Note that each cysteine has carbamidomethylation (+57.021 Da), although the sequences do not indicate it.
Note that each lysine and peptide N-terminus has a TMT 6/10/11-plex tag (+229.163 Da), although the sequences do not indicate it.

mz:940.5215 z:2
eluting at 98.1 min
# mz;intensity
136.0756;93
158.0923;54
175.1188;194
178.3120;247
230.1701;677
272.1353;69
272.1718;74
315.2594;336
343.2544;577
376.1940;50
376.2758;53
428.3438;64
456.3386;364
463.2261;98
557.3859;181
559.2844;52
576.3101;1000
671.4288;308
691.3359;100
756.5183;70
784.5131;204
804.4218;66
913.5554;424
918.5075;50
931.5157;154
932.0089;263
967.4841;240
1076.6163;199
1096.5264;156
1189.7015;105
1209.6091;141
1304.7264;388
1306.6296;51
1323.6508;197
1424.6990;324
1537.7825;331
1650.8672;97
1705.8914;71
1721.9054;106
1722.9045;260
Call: LLTNLEYLDLSSNR
Certainty: 0.99
Modifications: only the fixed ones; Mass error: +1.6 ppm; Matched intensity: 89%; Backbone bonds with an ion: 12 of 13; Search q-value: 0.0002
Peaks accounted for: 136.0756 (imm(Y)), 158.0923 (y1-NH3), 175.1188 (y1), 230.1701 (cleaved tag), 272.1353 (y2-NH3), 315.2594 (a1), 343.2544 (b1), 376.1940 (y3), 428.3438 (a2), 456.3386 (b2), 463.2261 (y4), 557.3859 (b3), 559.2844 (y5-NH3), 576.3101 (y5), 671.4288 (b4), 691.3359 (y6), 756.5183 (a5), 784.5131 (b5), 804.4218 (y7), 913.5554 (b6), 931.5157 (precursor-H2O 2+), 932.0089 (precursor-NH3 2+), 967.4841 (y8), 1076.6163 (b7), 1096.5264 (y9), 1189.7015 (b8), 1209.6091 (y10), 1304.7264 (b9), 1306.6296 (y11-NH3), 1323.6508 (y11), 1424.6990 (y12), 1537.7825 (y13)

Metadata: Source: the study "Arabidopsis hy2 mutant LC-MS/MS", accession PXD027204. Sample: Arabidopsis thaliana. Digestion enzyme: trypsin. Tandem mass spectra were obtained on Orbitrap Fusion Lumos by means of HCD fragmentation.